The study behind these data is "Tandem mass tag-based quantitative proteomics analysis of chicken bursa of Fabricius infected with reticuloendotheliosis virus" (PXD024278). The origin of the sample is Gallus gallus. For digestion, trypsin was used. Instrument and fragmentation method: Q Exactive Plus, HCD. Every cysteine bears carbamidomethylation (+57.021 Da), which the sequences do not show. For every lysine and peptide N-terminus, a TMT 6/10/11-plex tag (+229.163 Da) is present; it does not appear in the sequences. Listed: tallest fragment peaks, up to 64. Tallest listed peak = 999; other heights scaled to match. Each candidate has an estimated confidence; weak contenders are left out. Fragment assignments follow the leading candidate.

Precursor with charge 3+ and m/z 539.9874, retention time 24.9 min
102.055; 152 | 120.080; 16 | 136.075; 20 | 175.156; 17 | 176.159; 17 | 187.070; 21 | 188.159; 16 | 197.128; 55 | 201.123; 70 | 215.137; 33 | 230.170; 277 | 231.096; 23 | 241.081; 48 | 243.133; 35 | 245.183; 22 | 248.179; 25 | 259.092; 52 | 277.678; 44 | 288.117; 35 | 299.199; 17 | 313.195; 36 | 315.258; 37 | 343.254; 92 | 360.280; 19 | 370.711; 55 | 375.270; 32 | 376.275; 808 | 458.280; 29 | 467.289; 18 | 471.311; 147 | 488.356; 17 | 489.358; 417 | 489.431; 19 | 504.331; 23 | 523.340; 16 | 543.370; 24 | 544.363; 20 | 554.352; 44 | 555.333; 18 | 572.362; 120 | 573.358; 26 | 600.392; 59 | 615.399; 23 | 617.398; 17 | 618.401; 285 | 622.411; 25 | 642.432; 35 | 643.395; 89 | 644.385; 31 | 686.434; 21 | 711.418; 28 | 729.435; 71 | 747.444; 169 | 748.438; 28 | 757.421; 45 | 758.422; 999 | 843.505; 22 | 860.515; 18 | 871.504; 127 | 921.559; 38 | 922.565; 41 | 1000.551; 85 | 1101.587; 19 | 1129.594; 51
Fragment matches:
| m/z | ion |
|---|---|
| 376.275 | y(1) +K |
| 489.358 | y(2) +I |
| 245.183 | y(2)^2 |
| 618.401 | y(3) +E |
| 747.444 | y(4) +E |
| 343.254 | b(1) +L |
| 471.311 | b(2) +Q |
| 572.362 | b(3) +T |
| 643.395 | b(4) +A |
| 758.422 | b(5) +D |
| 871.504 | b(6) +I |
| 1000.551 | b(7) +E |
| 1129.594 | b(8) +E |
| 600.392 | y(3)-H2O |
| 729.435 | y(4)-H2O |
| 843.505 | y(5)-NH3 |
| 554.352 | b(3)-H2O |
| 555.333 | b(3)-NH3 |
| 315.258 | a(1) |
| 544.363 | a(3) |
| 615.399 | a(4) |
| 187.070 | int(AD) |
| 215.137 | int(IE-CO) |
| 231.096 | int(EE-CO) |
| 241.081 | int(EE-H2O) |
| 243.133 | int(IE) |
| 259.092 | int(EE) |
| 288.117 | int(TAD) |
| 102.055 | Imm-E |
| 230.170 | intact tag |
Best hit: LQTADIEEIK 99%
Monoisotopic mass: 1616.9391 Da | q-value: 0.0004 | Residues the ladder does not order: none